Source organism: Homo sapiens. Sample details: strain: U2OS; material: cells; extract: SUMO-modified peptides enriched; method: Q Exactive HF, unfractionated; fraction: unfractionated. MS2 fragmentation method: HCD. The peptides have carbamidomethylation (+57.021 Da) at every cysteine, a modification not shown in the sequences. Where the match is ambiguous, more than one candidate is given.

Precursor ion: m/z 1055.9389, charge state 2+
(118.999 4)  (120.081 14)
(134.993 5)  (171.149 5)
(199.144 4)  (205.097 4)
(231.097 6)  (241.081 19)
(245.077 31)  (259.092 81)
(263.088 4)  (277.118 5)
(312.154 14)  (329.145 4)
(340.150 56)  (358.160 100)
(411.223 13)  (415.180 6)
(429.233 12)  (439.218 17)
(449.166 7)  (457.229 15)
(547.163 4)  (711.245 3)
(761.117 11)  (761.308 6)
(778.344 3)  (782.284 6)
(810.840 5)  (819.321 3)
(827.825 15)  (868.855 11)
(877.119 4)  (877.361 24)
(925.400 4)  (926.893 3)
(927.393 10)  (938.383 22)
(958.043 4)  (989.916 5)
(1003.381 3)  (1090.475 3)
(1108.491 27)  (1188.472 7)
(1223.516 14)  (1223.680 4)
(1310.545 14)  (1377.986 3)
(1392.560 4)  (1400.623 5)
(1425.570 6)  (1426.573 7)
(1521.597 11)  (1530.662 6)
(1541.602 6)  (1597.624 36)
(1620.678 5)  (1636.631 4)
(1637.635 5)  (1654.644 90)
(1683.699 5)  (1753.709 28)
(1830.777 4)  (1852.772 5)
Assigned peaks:
* 263.088 = y2 +ED
* 711.245 = y6
* 782.284 = y7 +A
* 938.383 = y8 +R
* 1108.491 = y10 +GL
* 1223.516 = y11 +D
* 1310.545 = y12 +S
* 1425.570 = y13 +D
* 1597.624 = y15 +GD
* 1654.644 = y16 +G
* 827.825 = y16^2+
* 1753.709 = y17 +V
* 877.361 = y17^2+
* 1852.772 = y18 +V
* 926.893 = y18^2+
* 259.092 = b2 +EE
* 358.160 = b3 +V
* 457.229 = b4 +V
* 1003.381 = b10
* 1400.623 = b14
* 245.077 = y2-H2O
* 449.166 = y4-H2O
* 1090.475 = y10-H2O
* 1636.631 = y16-H2O
* 868.855 = y17-NH3^2+
* 241.081 = b2-H2O
* 340.150 = b3-H2O
* 439.218 = b4-H2O
* 1683.699 = b17-H2O
* 1830.777 = b18-H2O
* 231.097 = a2
* 429.233 = a4
* 171.149 = internal VV-CO
* 199.144 = internal VV
* 205.097 = internal GF
* 277.118 = internal FE
* 329.145 = internal VGGD
* 120.081 = F immonium
* 1426.573 = y13 13C
* 1637.635 = y16-H2O 13C
First choice: EEVVGGDDSDGLRAEDGFED
How sure: almost certain, 99%
Molecular formula: C85H127N23O40; Precursor error: +1.0 ppm; Share of listed intensity explained: 83%; Cleavages seen: 12 of 19; Neutral mass: 2109.863 Da; Residues the ladder does not order: G6-D7, G11-L12, E15-F18, E19-D20